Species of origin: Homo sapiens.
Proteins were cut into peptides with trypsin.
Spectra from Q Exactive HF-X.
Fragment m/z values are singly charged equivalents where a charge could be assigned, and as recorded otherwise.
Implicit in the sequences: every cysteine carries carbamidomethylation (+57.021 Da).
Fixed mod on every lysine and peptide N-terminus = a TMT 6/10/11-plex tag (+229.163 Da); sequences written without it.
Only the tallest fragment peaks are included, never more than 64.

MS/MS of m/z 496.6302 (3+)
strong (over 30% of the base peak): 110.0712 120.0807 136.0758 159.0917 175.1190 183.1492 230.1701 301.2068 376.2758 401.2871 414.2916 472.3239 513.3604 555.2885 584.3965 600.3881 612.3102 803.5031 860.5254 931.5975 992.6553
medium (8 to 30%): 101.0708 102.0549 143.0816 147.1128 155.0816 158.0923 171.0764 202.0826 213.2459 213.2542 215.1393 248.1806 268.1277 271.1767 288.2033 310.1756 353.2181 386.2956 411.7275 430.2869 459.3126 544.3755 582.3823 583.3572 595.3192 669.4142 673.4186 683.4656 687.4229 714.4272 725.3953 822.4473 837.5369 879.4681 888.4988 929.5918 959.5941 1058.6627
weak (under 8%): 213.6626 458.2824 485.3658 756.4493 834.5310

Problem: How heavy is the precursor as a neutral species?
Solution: 1486.869 Da [(m/z − 1.00728) × 3].

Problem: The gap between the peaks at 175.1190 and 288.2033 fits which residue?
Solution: Peak-to-peak difference 113.0843; matches leucine or isoleucine (L/I), residue mass 113.0841.

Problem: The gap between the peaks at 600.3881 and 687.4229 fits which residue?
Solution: The match is serine (S): gap 87.0348, residue mass 87.0320.

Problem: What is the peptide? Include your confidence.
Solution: AIVSSSNQALLR, high

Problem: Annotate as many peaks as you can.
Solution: imm Q (101.0708); y1-NH3 (158.0923); y1 (175.1190); cleaved tag (230.1701); y2-NH3 (271.1767); y2 (288.2033); b1 (301.2068); a2 (386.2956); y3 (401.2871); b2 (414.2916); y4 (472.3239); a3 (485.3658); b3 (513.3604); b4-H2O (582.3823); y5-NH3 (583.3572); b4 (600.3881); b5-H2O (669.4142); b5 (687.4229); y6 (714.4272); b6-H2O (756.4493); b7 (888.4988)

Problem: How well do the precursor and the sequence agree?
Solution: Error +1.2 ppm vs. calculated m/z 496.6296.

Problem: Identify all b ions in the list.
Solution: b1, b2, b3, b4, b5 and b7.